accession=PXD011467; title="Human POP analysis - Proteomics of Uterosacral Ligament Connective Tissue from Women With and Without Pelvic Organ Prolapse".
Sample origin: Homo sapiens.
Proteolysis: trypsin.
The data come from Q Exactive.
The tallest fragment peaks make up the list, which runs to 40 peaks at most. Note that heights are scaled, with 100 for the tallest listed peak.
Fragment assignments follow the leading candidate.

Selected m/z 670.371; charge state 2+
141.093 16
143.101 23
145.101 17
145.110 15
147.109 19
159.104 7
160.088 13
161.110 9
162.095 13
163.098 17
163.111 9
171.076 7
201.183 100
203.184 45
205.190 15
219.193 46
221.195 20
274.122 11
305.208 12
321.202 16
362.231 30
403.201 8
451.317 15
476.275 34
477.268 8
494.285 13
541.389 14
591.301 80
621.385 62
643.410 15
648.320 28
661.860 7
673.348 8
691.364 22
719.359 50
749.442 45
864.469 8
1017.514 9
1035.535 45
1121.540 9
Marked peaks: 451.32: y(1); 621.39: y(3); 749.44: y(5); 864.47: y(6); 362.23: b(1); 476.28: b(2); 591.30: b(3); 648.32: b(4); 719.36: b(5); 691.36: a(5); 661.86: precursor-NH3++; 305.21: intact tag
First choice: (itraq8)-GNDGAP(ox)GK(itraq8) 75%
Measured neutral mass: 1338.727 Da